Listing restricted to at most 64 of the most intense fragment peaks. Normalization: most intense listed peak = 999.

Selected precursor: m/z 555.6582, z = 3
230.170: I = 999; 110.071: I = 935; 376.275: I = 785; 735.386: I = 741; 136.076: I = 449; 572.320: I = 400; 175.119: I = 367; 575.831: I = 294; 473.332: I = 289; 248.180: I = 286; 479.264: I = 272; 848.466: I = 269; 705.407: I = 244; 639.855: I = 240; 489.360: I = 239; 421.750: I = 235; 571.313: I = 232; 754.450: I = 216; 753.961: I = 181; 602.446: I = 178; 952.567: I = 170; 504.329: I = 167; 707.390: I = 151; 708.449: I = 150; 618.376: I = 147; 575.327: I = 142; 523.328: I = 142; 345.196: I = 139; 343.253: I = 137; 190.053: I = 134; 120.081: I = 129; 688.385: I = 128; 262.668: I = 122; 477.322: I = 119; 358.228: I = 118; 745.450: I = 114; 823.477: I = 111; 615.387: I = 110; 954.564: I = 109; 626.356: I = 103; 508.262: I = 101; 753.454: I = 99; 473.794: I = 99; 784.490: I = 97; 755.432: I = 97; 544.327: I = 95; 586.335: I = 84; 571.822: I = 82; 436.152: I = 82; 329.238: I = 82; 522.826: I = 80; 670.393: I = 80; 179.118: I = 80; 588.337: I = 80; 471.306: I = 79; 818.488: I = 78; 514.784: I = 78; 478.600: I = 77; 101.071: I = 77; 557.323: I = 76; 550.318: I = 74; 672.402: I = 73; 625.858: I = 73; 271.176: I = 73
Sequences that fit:
  [TMT6plex]-LDRLDDAIHVLR, 0.99
Modified residues: a TMT 6/10/11-plex tag on the N-terminus
Chemical formula: C70[13C]4H126N21[15N]O21
Calculated monoisotopic mass: 1663.9572 Da
Bonds covered: 7 of 11
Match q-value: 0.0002
Protein's organism: Gallus gallus
Precursor neutral mass: 1663.953 Da
Matched peaks: {"H immonium": 110.071, "y1": 175.119, "tag ion": 230.170, "y4^2": 262.668, "y2-17": 271.176, "b1": 343.253, "b5^2": 421.750, "b6^2": 479.264, "b7^2": 514.784, "b9^2": 639.855, "y6": 708.449, "y7": 823.477}

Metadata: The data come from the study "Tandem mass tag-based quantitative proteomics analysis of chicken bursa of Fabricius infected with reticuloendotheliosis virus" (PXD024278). The sample under study is from Gallus gallus. The protein sample was treated with trypsin for digestion. Peptides were fragmented with HCD and the spectra were recorded on Q Exactive Plus.